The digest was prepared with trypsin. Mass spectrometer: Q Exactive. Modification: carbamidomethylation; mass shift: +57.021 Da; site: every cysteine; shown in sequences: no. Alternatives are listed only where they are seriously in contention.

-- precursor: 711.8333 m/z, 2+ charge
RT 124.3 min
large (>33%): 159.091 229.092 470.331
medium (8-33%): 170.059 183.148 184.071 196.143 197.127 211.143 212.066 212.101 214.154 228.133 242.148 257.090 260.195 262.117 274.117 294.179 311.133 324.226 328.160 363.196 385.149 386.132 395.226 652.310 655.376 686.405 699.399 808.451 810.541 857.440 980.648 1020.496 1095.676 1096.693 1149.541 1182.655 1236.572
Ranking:
  WSEYSDFLTFK | confident
PTMs: none | Molecular formula: C69H91N13O20 | Share of listed intensity explained: 30% | Bonds covered: 7 of 10 | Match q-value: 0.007 | Peptide ends: one end was not made by the enzyme
Explained peaks: 294.179 is y2, 395.226 is y3, 655.376 is y5, 857.440 is y7, 1020.496 is y8, 1149.541 is y9, 1236.572 is y10, 274.117 is b2, 385.149 is b3-18, 159.091 is imm(W)